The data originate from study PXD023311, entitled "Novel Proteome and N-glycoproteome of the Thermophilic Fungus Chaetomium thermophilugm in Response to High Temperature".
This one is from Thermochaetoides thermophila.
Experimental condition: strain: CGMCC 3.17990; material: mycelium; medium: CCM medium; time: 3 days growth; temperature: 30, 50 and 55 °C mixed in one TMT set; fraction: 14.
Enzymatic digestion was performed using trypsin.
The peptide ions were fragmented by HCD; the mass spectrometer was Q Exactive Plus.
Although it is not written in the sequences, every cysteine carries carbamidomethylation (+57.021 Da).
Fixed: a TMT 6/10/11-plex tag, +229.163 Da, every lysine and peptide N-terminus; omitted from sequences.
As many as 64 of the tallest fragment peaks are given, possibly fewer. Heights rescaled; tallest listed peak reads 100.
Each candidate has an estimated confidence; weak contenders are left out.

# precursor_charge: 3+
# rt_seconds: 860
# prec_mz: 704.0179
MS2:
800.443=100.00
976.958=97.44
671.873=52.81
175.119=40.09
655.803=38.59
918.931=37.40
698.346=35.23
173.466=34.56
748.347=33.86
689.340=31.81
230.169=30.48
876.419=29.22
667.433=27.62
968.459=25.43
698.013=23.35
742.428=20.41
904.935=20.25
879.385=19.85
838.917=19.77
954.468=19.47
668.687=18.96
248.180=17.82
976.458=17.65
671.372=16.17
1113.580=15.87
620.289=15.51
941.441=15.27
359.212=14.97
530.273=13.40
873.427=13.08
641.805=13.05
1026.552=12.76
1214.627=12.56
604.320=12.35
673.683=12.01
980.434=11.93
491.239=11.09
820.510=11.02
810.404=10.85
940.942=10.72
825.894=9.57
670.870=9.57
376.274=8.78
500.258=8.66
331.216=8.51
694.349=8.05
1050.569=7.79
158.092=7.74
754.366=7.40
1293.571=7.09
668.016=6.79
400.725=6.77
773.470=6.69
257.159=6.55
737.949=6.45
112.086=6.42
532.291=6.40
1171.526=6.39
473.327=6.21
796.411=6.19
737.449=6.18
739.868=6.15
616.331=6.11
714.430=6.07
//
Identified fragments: [(800.443, "y7"), (175.119, "y1"), (655.803, "b9++"), (918.931, "b14++"), (698.346, "precursor-NH3+++"), (748.347, "b4"), (230.169, "intact tag"), (876.419, "y15++"), (968.459, "b15++"), (698.013, "precursor-H2O+++"), (879.385, "b5"), (838.917, "b13++"), (1113.580, "y10-NH3"), (620.289, "b3"), (359.212, "b1"), (1026.552, "y9-NH3"), (1214.627, "y11-NH3"), (604.320, "y5"), (980.434, "b6"), (491.239, "y4"), (810.404, "b12++"), (825.894, "y14++"), (331.216, "a1"), (158.092, "y1-NH3"), (1293.571, "b9-NH3"), (400.725, "y7++"), (257.159, "y2-NH3"), (112.086, "immonium R-NH3"), (616.331, "y11++")]
Suggested sequence: ETCQMTSSRPVLGCVR (prob. 0.99)
Mods: only the fixed ones; Formula: C82[13C]4H149N26[15N]O28S3; Precursor error: -0.6 ppm; Explained intensity: 51%; Cleavages seen: 12 of 15; Protein: DMAP1-binding domain-containing protein (CTHT_0022200, G0S415); Protein positions: 1247-1262; Measured neutral mass: 2109.032 Da; Residues whose order the peaks leave open: S7-R9, P10-V11